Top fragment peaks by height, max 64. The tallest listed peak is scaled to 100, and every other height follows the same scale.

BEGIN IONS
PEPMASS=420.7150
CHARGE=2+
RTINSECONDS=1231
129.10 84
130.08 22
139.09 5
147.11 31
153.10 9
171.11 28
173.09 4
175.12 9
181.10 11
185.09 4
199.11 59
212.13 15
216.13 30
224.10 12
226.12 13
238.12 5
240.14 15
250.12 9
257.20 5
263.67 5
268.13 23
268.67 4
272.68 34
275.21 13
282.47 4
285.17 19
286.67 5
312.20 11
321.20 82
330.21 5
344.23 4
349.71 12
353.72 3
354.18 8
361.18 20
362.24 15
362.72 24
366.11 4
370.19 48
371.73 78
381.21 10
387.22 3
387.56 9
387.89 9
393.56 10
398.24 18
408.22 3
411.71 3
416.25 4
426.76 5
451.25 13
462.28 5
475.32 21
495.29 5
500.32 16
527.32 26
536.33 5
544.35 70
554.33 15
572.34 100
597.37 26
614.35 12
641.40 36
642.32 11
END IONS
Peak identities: y1-H2O 129.10 | y1-NH3 130.08 | y1 147.11 | a2 171.11 | b2-H2O 181.10 | b2 199.11 | SK internal 216.13 | y2-H2O 257.20 | b3-H3PO4 268.13 | y5-H3PO4^2 272.68 | y2 275.21 | y6-H3PO4^2 321.20 | y3-H2O 344.23 | y6-H2O^2 361.18 | y3 362.24 | b3 366.11 | y6^2 370.19 | precursor-H3PO4^2 371.73 | b4-H3PO4 381.21 | precursor-H2O^2 411.71 | y4 475.32 | y5-H3PO4 544.35 | y6-H3PO4 641.40 | y5 642.32
Potential peptides:
1) TPS[Phospho]ISKK (prob. 99%)
Elemental formula: C33H62N9O14P; Calculated monoisotopic mass: 839.4154 Da; Intensity explained: 60%; Cleavages seen: 6 of 6; Source protein: Rho GTPase-activating protein 45 (ARHGAP45, Q92619); Order not fixed by the main ion series: none

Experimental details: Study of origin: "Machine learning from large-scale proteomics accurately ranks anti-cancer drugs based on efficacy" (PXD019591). Origin (species): Homo sapiens. The sample: material: cancer cell line. Proteolysis: trypsin. What were the spectra measured on? Q Exactive Plus.